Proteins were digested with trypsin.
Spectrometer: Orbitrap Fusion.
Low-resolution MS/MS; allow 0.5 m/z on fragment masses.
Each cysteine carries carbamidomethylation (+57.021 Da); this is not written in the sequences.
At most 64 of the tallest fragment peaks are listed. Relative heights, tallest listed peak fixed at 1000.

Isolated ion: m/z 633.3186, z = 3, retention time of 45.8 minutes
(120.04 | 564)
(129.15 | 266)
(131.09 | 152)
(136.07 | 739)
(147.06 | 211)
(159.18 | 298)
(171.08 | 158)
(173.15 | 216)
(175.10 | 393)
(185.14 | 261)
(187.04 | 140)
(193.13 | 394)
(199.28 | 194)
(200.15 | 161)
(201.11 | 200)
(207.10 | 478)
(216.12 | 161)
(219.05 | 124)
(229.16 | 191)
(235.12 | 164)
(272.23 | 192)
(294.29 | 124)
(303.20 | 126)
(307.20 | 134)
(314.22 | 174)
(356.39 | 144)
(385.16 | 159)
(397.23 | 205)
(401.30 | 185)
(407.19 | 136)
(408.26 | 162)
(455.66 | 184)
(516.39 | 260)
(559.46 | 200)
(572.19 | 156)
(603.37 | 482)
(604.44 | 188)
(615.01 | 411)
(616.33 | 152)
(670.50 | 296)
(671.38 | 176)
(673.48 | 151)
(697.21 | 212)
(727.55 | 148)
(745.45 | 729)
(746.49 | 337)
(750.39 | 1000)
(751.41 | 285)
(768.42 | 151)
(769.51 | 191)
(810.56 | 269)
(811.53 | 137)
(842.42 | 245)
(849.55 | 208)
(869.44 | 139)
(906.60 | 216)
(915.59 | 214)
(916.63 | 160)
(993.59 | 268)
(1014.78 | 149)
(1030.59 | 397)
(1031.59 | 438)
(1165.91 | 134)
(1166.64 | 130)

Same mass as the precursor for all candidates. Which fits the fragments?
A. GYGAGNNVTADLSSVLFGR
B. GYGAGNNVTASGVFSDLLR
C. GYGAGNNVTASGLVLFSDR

B

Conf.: very high
Fragment ions:
m/z 120.04: immonium F
m/z 136.07: immonium Y
m/z 175.10: y(1)
m/z 193.13: a(2)
m/z 401.30: y(3)
m/z 516.39: y(4)
m/z 603.37: y(5)
m/z 604.44: y(5) iso1
m/z 616.33: b(7)-H2O
m/z 750.39: y(6)
m/z 751.41: y(6) iso1
m/z 849.55: y(7)
m/z 906.60: y(8)
m/z 993.59: y(9)